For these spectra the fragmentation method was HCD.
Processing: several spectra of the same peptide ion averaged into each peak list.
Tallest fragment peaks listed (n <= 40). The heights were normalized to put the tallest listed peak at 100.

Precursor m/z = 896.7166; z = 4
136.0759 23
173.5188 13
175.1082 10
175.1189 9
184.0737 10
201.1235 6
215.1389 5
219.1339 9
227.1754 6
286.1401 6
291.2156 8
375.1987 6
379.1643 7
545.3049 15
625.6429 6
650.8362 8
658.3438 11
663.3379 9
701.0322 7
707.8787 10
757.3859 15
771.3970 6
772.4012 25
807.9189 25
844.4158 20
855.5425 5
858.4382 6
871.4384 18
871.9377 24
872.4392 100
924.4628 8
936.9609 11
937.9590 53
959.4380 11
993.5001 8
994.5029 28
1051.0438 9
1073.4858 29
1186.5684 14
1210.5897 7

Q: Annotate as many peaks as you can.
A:
136.0759: imm(Y)
175.1189: y1
227.1754: internal-LL
286.1401: internal-DGL
375.1987: y3
545.3049: y5
658.3438: b9++
707.8787: b10++
757.3859: y7
772.4012: b11++
807.9189: b12++
844.4158: y8
872.4392: b13++
937.9590: b14++
959.4380: y9
994.5029: b15++
1051.0438: b16++
1073.4858: y10
1186.5684: y11

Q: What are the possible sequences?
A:
* [iTRAQ4plex]-IGEK[iTRAQ4plex]YDSAYVEAEMLLLALLNDSPDGLAER (confidence 99%)

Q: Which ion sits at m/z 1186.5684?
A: Peak m/z 1186.5684 -> y11: the last 11 residues (LNDSPDGLAER), charge 1+.

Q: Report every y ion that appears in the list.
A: y1, y3, y5, y7, y8, y9, y10 and y11.